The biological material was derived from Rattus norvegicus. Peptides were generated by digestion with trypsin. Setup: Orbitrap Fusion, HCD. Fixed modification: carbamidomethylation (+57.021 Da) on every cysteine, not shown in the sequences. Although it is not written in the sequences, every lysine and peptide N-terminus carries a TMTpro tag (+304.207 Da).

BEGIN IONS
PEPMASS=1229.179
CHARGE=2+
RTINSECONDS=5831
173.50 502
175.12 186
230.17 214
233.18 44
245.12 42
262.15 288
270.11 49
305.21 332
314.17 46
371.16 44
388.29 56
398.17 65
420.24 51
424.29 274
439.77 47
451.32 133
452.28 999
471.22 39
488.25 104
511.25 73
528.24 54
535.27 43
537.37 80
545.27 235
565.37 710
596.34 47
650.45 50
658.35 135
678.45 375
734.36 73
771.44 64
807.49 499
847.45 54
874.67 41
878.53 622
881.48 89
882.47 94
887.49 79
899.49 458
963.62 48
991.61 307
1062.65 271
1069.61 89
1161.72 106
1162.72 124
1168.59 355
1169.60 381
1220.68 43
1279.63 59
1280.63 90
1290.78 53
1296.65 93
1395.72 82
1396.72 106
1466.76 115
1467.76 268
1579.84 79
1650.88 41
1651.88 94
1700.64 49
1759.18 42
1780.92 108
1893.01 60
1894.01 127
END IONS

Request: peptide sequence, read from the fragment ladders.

A precursor at m/z 1229.179 with charge 2+ means a neutral mass of 2456.343 Da.

Here is the y series, read from the C-terminus and starting from water plus a proton (19.018):
y1 175.12: +156.10 = R
y2 262.15: +87.03 = S
y4 488.25: +226.10 = perhaps E + P (order unknown)
y5 545.27: +57.02 = G
y6 658.35: +113.08 = L/I
y7 771.44: +113.09 = L/I
y8 899.49: +128.05 = Q
y? 1168.59: +269.10 = a gap (residues unknown)
y? 1296.65: +128.06 = Q
y? 1395.72: +99.07 = V
y? 1466.76: +71.04 = A
y? 1579.84: +113.08 = L/I
y? 1650.88: +71.04 = A
y? 1893.01: +242.13 = perhaps E + L/I (order unknown)
Last y ion to MH+: 564.34 = perhaps F + L/I, or L/I + M(+15.99), or P + Y, after taking off the terminal +304.21 (order unknown)

With a proton (1.007) as the starting point, the b ladder from the N-terminus reads:
b1 452.28: +451.27 = F with the terminal +304.21
b2 565.37: +113.09 = L/I
b3 678.45: +113.08 = L/I
b4 807.49: +129.04 = E
b5 878.53: +71.04 = A
b6 991.61: +113.08 = L/I
b7 1062.65: +71.04 = A
b8 1161.72: +99.07 = V

Reading, N- to C-terminus: FLLEALAVQ{269.10}QLLG{226.10}SR (unresolved stretches are given as masses). Any L could be I.

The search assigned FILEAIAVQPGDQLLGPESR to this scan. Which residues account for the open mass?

PGD accounts for the 269.10 gap (calc. 269.101).
PE accounts for the 226.10 gap (calc. 226.095).
The peptide's calculated mass is 2456.360 Da.

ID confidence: high, 90%
Peak labels: 175.12 [y1]; 245.12 [y2-NH3]; 262.15 [y2]; 270.11 [int PGD]; 305.21 [tag ion]; 314.17 [int LEA]; 371.16 [int GPES]; 398.17 [int QPGD]; 424.29 [a1]; 452.28 [b1]; 471.22 [y4-NH3]; 488.25 [y4]; 511.25 [int PGDQL]; 528.24 [y5-NH3]; 537.37 [a2]; 545.27 [y5]; 565.37 [b2]; 650.45 [a3]; 658.35 [y6]; 678.45 [b3]; 771.44 [y7]; 807.49 [b4]; 878.53 [b5]; 881.48 [y8-H2O]; 882.47 [y8-NH3]; 899.49 [y8]; 963.62 [a6]; 991.61 [b6]; 1062.65 [b7]; 1161.72 [b8]; 1162.72 [b8 13C]; 1168.59 [y11]; 1169.60 [y11 13C]; 1220.68 [p-NH3^2]; 1279.63 [y12-NH3]; 1280.63 [y12-NH3 13C]; 1296.65 [y12]; 1395.72 [y13]; 1396.72 [y13 13C]; 1466.76 [y14]; 1579.84 [y15]; 1650.88 [y16]; 1893.01 [y18]; 1894.01 [y18 13C]